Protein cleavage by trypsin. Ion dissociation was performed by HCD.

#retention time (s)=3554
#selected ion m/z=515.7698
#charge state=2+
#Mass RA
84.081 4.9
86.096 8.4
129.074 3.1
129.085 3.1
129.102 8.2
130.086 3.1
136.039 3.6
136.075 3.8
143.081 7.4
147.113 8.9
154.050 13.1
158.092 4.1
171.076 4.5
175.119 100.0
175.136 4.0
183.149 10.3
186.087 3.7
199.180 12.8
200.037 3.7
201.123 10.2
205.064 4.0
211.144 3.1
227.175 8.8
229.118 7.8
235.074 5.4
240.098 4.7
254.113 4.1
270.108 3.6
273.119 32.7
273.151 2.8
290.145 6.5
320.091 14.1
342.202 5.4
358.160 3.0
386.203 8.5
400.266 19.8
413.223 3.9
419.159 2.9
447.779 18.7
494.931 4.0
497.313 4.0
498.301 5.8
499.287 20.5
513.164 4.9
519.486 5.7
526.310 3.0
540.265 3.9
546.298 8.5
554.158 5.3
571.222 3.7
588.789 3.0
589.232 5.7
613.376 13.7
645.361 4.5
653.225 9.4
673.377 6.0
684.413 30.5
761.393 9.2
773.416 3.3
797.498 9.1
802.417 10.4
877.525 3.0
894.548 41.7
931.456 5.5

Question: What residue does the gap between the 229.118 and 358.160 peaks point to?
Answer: The gap comes to 129.042. The residue that fits is glutamate (E), residue mass 129.043.

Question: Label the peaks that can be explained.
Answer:
mz,ion
175.12,y1 +R
413.22,y3 +TH
526.31,y4 +I
673.38,y5 +F
802.42,y6 +E
931.46,y7 +E
229.12,b2 +VE
358.16,b3 +E
158.09,y1-17
201.12,a2
86.10,immonium L/I

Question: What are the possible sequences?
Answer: VEEFITHR (0.99)